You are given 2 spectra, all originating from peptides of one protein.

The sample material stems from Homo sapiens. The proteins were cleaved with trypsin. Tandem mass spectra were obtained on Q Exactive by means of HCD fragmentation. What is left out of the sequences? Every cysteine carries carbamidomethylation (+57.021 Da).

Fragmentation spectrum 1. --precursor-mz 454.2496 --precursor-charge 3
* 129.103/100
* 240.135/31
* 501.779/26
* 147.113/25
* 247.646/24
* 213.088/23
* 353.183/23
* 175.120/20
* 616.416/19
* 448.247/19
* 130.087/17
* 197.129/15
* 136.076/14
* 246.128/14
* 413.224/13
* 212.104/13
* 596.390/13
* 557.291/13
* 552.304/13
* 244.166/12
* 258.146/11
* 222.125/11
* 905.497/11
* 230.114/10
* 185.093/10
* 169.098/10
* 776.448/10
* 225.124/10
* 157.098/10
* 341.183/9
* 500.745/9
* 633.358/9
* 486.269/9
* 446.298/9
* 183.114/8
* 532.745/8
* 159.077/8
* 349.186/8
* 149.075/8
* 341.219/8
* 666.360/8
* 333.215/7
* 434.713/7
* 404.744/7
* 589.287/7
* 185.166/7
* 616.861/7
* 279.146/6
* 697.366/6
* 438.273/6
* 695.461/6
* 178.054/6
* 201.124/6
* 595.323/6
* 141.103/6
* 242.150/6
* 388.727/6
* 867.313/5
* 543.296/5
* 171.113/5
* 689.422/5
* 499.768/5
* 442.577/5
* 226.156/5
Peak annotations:
mz,ion
147.113,y1
333.215,y3
446.298,y4
689.422,y6
905.497,y8
501.779,y9^2+
552.304,y10^2+
258.146,b2
129.103,y1-H2O
130.087,y1-NH3
543.296,y10-H2O^2+
240.135,b2-H2O
341.183,b3-H2O
448.247,prec-H2O^3+
Assignment: EKTPSEDKLSVK
Confidence: high, 99%
Not ruled out: none in contention

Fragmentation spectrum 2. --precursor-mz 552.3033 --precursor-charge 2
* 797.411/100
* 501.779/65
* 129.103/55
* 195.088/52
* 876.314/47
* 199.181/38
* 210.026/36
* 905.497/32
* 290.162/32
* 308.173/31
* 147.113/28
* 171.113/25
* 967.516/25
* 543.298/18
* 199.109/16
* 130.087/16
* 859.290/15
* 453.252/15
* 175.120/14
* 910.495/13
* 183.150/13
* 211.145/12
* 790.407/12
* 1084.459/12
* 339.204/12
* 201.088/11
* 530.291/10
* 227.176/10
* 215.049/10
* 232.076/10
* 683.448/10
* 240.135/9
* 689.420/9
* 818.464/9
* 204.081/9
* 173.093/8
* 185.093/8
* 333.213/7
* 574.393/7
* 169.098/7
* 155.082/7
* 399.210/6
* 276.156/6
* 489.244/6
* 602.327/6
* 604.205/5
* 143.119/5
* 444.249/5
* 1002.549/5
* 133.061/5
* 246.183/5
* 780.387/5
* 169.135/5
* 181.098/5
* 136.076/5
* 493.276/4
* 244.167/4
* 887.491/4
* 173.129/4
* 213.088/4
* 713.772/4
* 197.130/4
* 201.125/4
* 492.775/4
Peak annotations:
mz,ion
147.113,y1
246.183,y2
333.213,y3
574.393,y5
689.420,y6
818.464,y7
905.497,y8
453.252,y8^2+
1002.549,y9
501.779,y9^2+
199.109,b2
129.103,y1-H2O
130.087,y1-NH3
887.491,y8-H2O
444.249,y8-H2O^2+
492.775,y9-H2O^2+
181.098,b2-H2O
171.113,a2
543.298,prec-H2O^2+
493.276,y9-H2O^2+ iso1
Assignment: TPSEDKLSVK
Confidence: high, 99%
Not ruled out: none in contention

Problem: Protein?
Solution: Biorientation of chromosomes in cell division protein 1-like 1 (BOD1L1, Q8NFC6).